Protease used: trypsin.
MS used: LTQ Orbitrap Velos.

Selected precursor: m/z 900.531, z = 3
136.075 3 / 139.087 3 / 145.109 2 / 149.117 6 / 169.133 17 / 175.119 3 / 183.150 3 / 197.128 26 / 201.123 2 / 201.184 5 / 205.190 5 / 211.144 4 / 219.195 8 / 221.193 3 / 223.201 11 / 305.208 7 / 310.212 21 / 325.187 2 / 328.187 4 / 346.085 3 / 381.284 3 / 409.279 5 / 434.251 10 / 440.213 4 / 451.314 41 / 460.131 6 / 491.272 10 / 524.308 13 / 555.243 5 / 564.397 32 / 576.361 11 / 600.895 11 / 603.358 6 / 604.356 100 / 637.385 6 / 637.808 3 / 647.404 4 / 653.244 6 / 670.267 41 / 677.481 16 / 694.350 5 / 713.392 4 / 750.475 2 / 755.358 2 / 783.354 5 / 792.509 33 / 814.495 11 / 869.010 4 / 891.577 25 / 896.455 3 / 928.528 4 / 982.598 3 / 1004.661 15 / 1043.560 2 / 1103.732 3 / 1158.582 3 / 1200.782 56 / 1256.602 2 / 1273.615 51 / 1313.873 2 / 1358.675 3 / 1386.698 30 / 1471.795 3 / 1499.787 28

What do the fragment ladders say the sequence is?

Precursor at m/z 900.531 and 3+, hence neutral mass 2698.571 Da.

From a start of water plus a proton (19.018), the y ions read from the C-terminal end:
y1 451.314: +432.296 = K(+304.21)
y2 564.397: +113.083 = L/I
y3 677.481: +113.084 = L/I
y4 792.509: +115.028 = D
y5 891.577: +99.068 = V
y6 1004.661: +113.084 = L/I
y7 1103.732: +99.071 = V
y8 1200.782: +97.050 = P
y9 1313.873: +113.091 = L/I
MH+ minus the last y ion: 1385.71 = a gap that this step does not resolve

From a start of one proton (1.007), the b ions read from the N-terminal end:
b1 434.251: +433.244 = E with the terminal +304.21
b2 491.272: +57.021 = G
b3 604.356: +113.084 = L/I
b5 814.495: +210.139 = a gap, perhaps L/I + P
b6 928.528: +114.033 = N
b7 1043.560: +115.032 = D
b8 1158.582: +115.022 = D
b9 1273.615: +115.033 = D
b10 1386.698: +113.083 = L/I
b11 1499.787: +113.089 = L/I

Together the steps give (+304.21)-EGL<210.139>NDDDLLPVLVDLLK(+304.21), with each open stretch written as its mass. L is written for L/I.

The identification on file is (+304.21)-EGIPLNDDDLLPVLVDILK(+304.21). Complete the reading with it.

210.139 = PL (calculated 210.137)
Whole peptide: calculated 2698.562 Da, measured 2698.571.

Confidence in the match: 0.99
Annotation:
* 451.314 = y1 +K(+304.21)
* 564.397 = y2 +L
* 677.481 = y3 +I
* 792.509 = y4 +D
* 891.577 = y5 +V
* 1004.661 = y6 +L
* 1103.732 = y7 +V
* 1200.782 = y8 +P
* 600.895 = y8²⁺
* 1313.873 = y9 +L
* 434.251 = b1 +(+304.21)-E
* 491.272 = b2 +G
* 604.356 = b3 +I
* 814.495 = b5 +PL
* 928.528 = b6 +N
* 1043.560 = b7 +D
* 1158.582 = b8 +D
* 1273.615 = b9 +D
* 1386.698 = b10 +L
* 1499.787 = b11 +L
* 1256.602 = b9-NH3
* 576.361 = a3
* 1471.795 = a11
* 169.133 = internal PV-CO
* 183.150 = internal IP-CO
* 197.128 = internal PV
* 211.144 = internal IP
* 310.212 = internal LPV
* 325.187 = internal PLN
* 328.187 = internal LVD
* 346.085 = internal DDD
* 409.279 = internal PVLV
* 440.213 = internal PLND
* 460.131 = internal NDDD
* 524.308 = internal PVLVD
* 637.385 = internal PVLVDI
* 670.267 = internal PLNDDD